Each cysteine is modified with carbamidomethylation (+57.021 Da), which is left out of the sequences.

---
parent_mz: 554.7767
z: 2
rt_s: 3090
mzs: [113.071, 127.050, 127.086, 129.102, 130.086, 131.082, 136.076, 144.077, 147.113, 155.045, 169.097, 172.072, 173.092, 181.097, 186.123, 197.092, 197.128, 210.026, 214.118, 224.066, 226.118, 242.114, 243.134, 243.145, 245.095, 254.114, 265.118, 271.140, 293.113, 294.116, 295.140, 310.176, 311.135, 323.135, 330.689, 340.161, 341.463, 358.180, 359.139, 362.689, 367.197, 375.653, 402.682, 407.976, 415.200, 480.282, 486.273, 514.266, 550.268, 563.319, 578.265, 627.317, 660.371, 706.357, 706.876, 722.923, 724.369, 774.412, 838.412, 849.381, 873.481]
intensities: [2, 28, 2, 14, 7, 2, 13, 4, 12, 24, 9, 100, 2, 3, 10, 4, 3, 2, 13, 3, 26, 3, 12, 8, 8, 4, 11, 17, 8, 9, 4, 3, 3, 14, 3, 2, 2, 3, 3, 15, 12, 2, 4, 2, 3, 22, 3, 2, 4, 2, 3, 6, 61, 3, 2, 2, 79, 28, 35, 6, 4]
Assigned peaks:
129.10  y1-H2O
130.09  y1-NH3
136.08  Y immonium
144.08  a2
147.11  y1
155.05  b2-NH3
172.07  b2
186.12  internal NV-CO
214.12  internal NV
243.15  a3
245.10  internal PM[Oxidation]
254.11  b3-NH3
271.14  b3
310.18  y2
330.69  y6-CH4SO++
358.18  internal PM[Oxidation]L
359.14  internal NPM[Oxidation]
362.69  y6++
367.20  y3
415.20  internal PM[Oxidation]LG
480.28  y4
563.32  y5-CH4SO
578.27  internal PM[Oxidation]LGY
627.32  y5
660.37  y6-CH4SO
724.37  y6
774.41  y7-CH4SO
838.41  y7
873.48  y8-CH4SO
Assignment: GNVNPM[Oxidation]LGYK
Reliability: near certain, 99%
Other candidates: none close
Mods: oxidation on M6
Share of listed intensity explained: 74%
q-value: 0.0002
Protein match: Homoserine dehydrogenase (NAMH_0468, B9L8C8)
Position in protein: 311-320

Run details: Derived from Nautilia sp. PV-1. Recorded for this sample: strain: PV-1; material: cells; genome: NZ_CP026530. Peptides were produced with trypsin as the protease. Tandem mass spectra were obtained on Q Exactive HF.